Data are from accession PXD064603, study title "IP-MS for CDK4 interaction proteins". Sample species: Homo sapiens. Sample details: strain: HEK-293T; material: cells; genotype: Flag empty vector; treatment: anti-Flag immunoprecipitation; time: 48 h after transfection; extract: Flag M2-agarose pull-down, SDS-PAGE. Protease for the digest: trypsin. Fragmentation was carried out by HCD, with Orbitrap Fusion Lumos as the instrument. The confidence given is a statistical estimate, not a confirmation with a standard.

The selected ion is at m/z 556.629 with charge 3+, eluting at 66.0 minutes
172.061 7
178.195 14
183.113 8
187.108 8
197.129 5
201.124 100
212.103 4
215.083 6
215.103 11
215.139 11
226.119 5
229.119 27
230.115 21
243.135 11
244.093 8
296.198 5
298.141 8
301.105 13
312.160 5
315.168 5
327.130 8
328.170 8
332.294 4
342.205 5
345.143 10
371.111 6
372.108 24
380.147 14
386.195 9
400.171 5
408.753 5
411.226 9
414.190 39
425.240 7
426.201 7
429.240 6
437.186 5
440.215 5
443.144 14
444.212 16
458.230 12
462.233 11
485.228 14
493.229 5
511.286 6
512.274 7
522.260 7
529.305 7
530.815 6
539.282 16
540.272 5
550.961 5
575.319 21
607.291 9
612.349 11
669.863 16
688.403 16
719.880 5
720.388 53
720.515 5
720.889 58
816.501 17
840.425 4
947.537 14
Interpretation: DLTDYLMKILTE(cam)R, fair
Precursor neutral mass: 1666.865 Da
Matched peaks: 201.12 a2 | 720.89 y11++ isotope | 720.39 y11++ | 229.12 b2 | 575.32 y4 | 816.50 y6 | 669.86 y10++ | 688.40 y5 | 947.54 y7 | 380.15 int(TDY) | 462.23 y3 | 612.35 y9++ | 530.82 y8++ | 550.96 precursor-NH3+++ | 408.75 y6++ | 493.23 int(LTDY) | 312.16 b3-H2O